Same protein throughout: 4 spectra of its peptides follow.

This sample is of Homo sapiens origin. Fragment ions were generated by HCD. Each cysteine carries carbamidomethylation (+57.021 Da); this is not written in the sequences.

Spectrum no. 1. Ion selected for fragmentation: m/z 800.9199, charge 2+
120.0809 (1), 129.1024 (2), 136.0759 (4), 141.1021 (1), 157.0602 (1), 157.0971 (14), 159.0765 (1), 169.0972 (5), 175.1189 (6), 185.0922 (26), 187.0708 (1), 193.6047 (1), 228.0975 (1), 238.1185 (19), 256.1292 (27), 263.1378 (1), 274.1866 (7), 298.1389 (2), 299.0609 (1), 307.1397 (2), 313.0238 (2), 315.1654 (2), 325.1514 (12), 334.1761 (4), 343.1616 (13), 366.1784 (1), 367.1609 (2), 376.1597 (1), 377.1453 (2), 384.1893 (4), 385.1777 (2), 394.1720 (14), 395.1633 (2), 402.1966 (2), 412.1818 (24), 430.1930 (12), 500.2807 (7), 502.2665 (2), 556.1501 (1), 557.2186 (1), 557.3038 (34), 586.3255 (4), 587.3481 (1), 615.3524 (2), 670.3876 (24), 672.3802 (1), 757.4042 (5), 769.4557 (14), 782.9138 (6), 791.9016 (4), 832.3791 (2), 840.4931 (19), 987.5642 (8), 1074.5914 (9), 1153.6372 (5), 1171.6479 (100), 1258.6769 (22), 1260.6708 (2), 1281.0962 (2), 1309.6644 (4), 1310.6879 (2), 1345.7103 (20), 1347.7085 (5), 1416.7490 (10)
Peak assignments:
  120.0809 imm F
  141.1021 int. PA-CO
  157.0971 a2
  159.0765 int. AS
  169.0972 int. PA
  175.1189 y1
  185.0922 b2
  238.1185 b3-H2O
  256.1292 b3
  274.1866 y2
  315.1654 a4
  325.1514 b4-H2O
  343.1616 b4
  402.1966 a5
  412.1818 b5-H2O
  430.1930 b5
  500.2807 y4
  502.2665 int. PSFAV
  557.3038 y5
  586.3255 y11²⁺
  615.3524 int. PSFAVL
  670.3876 y6
  757.4042 y15²⁺
  769.4557 y7
  832.3791 b9
  840.4931 y8
  987.5642 y9
  1074.5914 y10
  1153.6372 y11-H2O
  1171.6479 y11
  1258.6769 y12
  1345.7103 y13
  1416.7490 y14
Ranked matches:
1. SPASSPSFAVLGPEVR - very strong, 99%

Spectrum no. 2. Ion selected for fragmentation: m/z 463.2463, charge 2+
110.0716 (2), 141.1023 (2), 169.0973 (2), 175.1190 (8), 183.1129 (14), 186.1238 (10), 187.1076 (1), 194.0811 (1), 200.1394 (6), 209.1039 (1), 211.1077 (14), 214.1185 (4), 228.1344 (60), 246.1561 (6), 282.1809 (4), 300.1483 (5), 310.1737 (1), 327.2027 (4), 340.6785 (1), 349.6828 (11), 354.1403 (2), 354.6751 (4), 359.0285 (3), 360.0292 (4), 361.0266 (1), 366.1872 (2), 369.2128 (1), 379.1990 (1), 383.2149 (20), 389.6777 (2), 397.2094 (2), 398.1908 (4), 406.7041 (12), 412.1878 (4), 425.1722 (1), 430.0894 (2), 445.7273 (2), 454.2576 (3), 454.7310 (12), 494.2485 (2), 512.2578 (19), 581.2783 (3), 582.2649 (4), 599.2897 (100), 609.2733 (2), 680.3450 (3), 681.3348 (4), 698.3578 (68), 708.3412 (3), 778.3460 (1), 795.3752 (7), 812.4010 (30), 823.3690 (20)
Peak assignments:
  110.0716 imm H
  169.0973 int. VS-H2O
  175.1190 y1
  186.1238 int. NV-CO
  187.1076 int. VS
  200.1394 a2
  209.1039 int. HA
  211.1077 b2-NH3
  214.1185 int. NV
  228.1344 b2
  246.1561 y2
  300.1483 y5²⁺
  310.1737 b3-NH3
  327.2027 b3
  349.6828 y6²⁺
  354.1403 int. SEH
  366.1872 y3-NH3
  383.2149 y3
  397.2094 b4-NH3
  398.1908 y7-NH3²⁺
  406.7041 y7²⁺
  454.7310 prec-NH3²⁺
  494.2485 y4-H2O
  512.2578 y4
  581.2783 y5-H2O
  582.2649 y5-NH3
  599.2897 y5
  681.3348 y6-NH3
  698.3578 y6
  795.3752 y7-NH3
  812.4010 y7
Ranked matches:
1. LNVSEHAR - very strong, 99%

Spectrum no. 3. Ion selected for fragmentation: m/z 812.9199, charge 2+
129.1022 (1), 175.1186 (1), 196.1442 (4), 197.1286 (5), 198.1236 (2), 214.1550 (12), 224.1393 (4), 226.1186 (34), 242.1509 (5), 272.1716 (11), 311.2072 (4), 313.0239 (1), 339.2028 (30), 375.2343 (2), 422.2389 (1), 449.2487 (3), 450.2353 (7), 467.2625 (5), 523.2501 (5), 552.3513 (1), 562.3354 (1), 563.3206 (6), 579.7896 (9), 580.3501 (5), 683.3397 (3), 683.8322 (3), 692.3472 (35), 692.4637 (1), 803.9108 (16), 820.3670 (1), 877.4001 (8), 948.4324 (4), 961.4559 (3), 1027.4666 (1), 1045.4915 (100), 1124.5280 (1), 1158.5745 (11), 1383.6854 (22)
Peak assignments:
  175.1186 y1
  198.1236 int. PQ-CO
  214.1550 a2
  224.1393 b2-H2O
  226.1186 int. PQ
  242.1509 b2
  272.1716 y2
  311.2072 a3
  339.2028 b3
  449.2487 b4-H2O
  450.2353 b4-NH3
  467.2625 b4
  523.2501 y11²⁺
  552.3513 a5
  562.3354 b5-H2O
  563.3206 b5-NH3
  579.7896 y12²⁺
  580.3501 b5
  683.3397 y14-H2O²⁺
  683.8322 y14-NH3²⁺
  692.3472 y14²⁺
  803.9108 prec-H2O²⁺
  877.4001 y9
  948.4324 y10
  1045.4915 y11
  1158.5745 y12
  1383.6854 y14
Ranked matches:
1. QLPQLPAGSTSGSEPR - very strong, 99%

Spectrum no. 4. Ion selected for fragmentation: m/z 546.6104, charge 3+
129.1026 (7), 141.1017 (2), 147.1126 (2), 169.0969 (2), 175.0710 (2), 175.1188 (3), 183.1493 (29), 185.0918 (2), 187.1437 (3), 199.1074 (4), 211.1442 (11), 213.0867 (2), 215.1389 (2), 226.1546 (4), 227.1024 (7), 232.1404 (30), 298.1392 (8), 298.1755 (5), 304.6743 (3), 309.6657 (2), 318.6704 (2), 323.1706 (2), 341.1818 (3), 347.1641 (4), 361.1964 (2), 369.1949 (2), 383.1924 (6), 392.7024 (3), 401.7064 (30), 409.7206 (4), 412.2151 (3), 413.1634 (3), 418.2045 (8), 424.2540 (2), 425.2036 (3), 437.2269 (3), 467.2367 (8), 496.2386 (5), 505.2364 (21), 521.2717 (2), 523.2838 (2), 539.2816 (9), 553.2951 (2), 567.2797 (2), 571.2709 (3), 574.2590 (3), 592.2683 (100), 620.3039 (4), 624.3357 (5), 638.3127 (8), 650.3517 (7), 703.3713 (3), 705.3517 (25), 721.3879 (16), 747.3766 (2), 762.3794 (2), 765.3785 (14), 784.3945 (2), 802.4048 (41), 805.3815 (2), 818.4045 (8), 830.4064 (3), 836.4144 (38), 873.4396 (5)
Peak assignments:
  141.1017 int. AP-CO
  169.0969 int. AP
  175.0710 int. SS
  175.1188 y1
  183.1493 int. PI-CO
  185.0918 a2
  199.1074 int. PT
  211.1442 int. PI
  213.0867 b2
  226.1546 int. PK
  227.1024 int. PE
  232.1404 y2
  298.1392 int. PEA
  298.1755 int. PIS
  309.6657 b6-H2O²⁺
  318.6704 b6²⁺
  323.1706 b3-H2O
  341.1818 b3
  347.1641 y3
  383.1924 b7²⁺
  392.7024 y8-H2O²⁺
  401.7064 y8²⁺
  418.2045 y4
  424.2540 int. PKPT
  425.2036 int. PTPE
  437.2269 y9²⁺
  467.2367 b9²⁺
  496.2386 int. PTPEA
  505.2364 y5
  521.2717 b5-H2O
  539.2816 b5
  571.2709 int. PISSAD
  574.2590 y6-H2O
  592.2683 y6
  650.3517 int. PKPTPE
  705.3517 y7
  765.3785 b7
  784.3945 y8-H2O
  802.4048 y8
  818.4045 b8-H2O
  836.4144 b8
  873.4396 y9
Ranked matches:
1. DPKPTPEAPISSADGR - very strong, 99%

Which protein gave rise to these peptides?
Putative uncharacterized protein LINC02875 (LINC02875, Q86X59).

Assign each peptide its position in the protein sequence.
SPASSPSFAVLGPEVR (31-46), LNVSEHAR (102-109), DPKPTPEAPISSADGR (135-150), QLPQLPAGSTSGSEPR (160-175).

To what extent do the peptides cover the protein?
Together they cover 56 out of 251 residues (22%).